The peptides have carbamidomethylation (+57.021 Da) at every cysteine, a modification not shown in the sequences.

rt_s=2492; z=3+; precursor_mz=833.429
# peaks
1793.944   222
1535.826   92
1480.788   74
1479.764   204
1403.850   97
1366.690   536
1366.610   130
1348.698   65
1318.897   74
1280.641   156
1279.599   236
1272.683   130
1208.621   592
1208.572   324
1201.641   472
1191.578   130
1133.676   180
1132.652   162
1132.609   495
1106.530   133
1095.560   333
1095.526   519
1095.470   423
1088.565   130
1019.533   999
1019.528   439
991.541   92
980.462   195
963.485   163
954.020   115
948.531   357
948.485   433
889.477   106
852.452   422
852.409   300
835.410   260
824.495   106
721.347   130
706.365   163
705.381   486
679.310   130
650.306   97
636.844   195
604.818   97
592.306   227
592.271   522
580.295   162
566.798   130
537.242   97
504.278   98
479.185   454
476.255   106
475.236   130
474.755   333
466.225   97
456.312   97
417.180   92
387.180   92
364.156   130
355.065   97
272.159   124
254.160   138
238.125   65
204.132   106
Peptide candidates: {"AAQEHLANLAISALDQFILDCGK": "99%"}
Mods: only the fixed ones | Calculated monoisotopic mass: 2497.2635 Da | Matched intensity: 47% | Precursor neutral mass: 2497.265 Da
Identified fragments: 1208.621 (y10), 1366.690 (y12), 592.271 (y5), 1095.526 (y9), 1132.609 (b11), 1201.641 (b12-H2O), 479.185 (y4), 1019.528 (b10), 948.485 (b9), 474.755 (b9²⁺), 835.410 (b8), 1793.944 (b17), 1479.764 (y13), 636.844 (b13-H2O²⁺), 963.485 (y8-NH3), 1191.578 (y10-NH3), 566.798 (b11²⁺), 1272.683 (b13-H2O), 954.020 (b18²⁺), 204.132 (y2), 889.477 (y16²⁺), 537.242 (b5), 991.541 (a10)

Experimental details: The biological source of the sample is Opisthorchis viverrini. The study characterises the proteome of purified 120k extracellular vesicles secreted by adult Opisthorchis viverrini liver flukes. The vesicles were split by sequential extraction into surface peptides released by trypsin shaving, intravesicular cargo proteins and membrane proteins. Cargo and membrane proteins were each run on a gel and cut into five slices. Recorded for this sample: material: 120k extracellular vesicles from adult worm excretory/secretory products; medium: RPMI 1640 with 1% glucose; fraction: gel slice 2. Cleavage enzyme: trypsin. MS instrument: TripleTOF 6600.